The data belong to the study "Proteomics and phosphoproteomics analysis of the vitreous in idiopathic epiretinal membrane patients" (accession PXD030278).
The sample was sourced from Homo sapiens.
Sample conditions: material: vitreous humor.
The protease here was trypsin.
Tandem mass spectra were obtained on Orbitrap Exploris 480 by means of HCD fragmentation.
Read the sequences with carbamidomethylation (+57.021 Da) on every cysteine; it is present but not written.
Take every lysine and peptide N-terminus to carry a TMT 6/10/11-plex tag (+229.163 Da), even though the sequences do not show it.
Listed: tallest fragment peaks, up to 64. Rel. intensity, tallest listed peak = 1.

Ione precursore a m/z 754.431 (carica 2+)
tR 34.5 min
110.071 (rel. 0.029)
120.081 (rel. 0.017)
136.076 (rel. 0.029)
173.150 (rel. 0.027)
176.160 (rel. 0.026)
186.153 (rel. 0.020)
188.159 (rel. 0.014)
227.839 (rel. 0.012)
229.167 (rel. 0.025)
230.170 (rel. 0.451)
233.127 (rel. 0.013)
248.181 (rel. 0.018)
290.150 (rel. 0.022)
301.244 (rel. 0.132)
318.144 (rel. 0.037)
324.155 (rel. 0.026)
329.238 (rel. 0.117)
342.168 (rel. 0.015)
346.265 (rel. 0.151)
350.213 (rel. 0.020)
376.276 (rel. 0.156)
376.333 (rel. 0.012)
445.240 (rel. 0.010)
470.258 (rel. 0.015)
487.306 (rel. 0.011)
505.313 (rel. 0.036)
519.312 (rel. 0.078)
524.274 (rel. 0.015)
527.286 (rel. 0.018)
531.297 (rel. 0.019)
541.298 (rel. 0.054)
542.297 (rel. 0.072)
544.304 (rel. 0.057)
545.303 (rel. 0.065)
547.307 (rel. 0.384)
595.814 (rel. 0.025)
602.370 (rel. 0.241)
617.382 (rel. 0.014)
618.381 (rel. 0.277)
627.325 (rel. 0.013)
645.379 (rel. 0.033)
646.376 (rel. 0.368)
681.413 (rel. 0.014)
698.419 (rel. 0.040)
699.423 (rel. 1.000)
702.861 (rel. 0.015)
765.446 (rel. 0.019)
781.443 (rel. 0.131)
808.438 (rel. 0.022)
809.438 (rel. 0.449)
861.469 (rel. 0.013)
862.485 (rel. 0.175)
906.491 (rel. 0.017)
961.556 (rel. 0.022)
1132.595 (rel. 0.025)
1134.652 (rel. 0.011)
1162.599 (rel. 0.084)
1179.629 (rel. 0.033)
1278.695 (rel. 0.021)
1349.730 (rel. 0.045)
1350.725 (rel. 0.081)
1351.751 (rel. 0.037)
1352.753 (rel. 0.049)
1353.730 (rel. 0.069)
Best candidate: VW(+31.99)VYPPEK (90%)
Explained intensity: 78%
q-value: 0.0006
Protein: Hemopexin (HPX, P02790)
Protein positions: 116-123
Protein's organism: Homo sapiens
Ions assigned:
110.071 (rel. 0.029) "?"
120.081 (rel. 0.017) "?"
136.076 (rel. 0.029) "immonium Y"
173.150 (rel. 0.027) "?"
176.160 (rel. 0.026) "?"
186.153 (rel. 0.020) "?"
188.159 (rel. 0.014) "?"
227.839 (rel. 0.012) "?"
229.167 (rel. 0.025) "?"
230.170 (rel. 0.451) "whole tag"
233.127 (rel. 0.013) "?"
248.181 (rel. 0.018) "?"
290.150 (rel. 0.022) "int. W(+31.99)V-CO"
301.244 (rel. 0.132) "a1"
318.144 (rel. 0.037) "int. W(+31.99)V"
324.155 (rel. 0.026) "int. PPE"
329.238 (rel. 0.117) "b1"
342.168 (rel. 0.015) "?"
346.265 (rel. 0.151) "?"
350.213 (rel. 0.020) "y4 2+"
376.276 (rel. 0.156) "y1"
376.333 (rel. 0.012) "?"
445.240 (rel. 0.010) "?"
470.258 (rel. 0.015) "?"
487.306 (rel. 0.011) "y2-H2O"
505.313 (rel. 0.036) "y2"
519.312 (rel. 0.078) "a2"
524.274 (rel. 0.015) "?"
527.286 (rel. 0.018) "?"
531.297 (rel. 0.019) "?"
541.298 (rel. 0.054) "?"
542.297 (rel. 0.072) "?"
544.304 (rel. 0.057) "?"
545.303 (rel. 0.065) "?"
547.307 (rel. 0.384) "b2"
595.814 (rel. 0.025) "?"
602.370 (rel. 0.241) "y3"
617.382 (rel. 0.014) "?"
618.381 (rel. 0.277) "a3"
627.325 (rel. 0.013) "?"
645.379 (rel. 0.033) "?"
646.376 (rel. 0.368) "b3"
681.413 (rel. 0.014) "y4-H2O"
698.419 (rel. 0.040) "?"
699.423 (rel. 1.000) "y4"
702.861 (rel. 0.015) "?"
765.446 (rel. 0.019) "?"
781.443 (rel. 0.131) "a4"
808.438 (rel. 0.022) "?"
809.438 (rel. 0.449) "b4"
861.469 (rel. 0.013) "?"
862.485 (rel. 0.175) "y5"
906.491 (rel. 0.017) "b5"
961.556 (rel. 0.022) "y6"
1132.595 (rel. 0.025) "b7"
1134.652 (rel. 0.011) "?"
1162.599 (rel. 0.084) "y7-NH3"
1179.629 (rel. 0.033) "y7"
1278.695 (rel. 0.021) "?"
1349.730 (rel. 0.045) "?"
1350.725 (rel. 0.081) "?"
1351.751 (rel. 0.037) "?"
1352.753 (rel. 0.049) "?"
1353.730 (rel. 0.069) "?"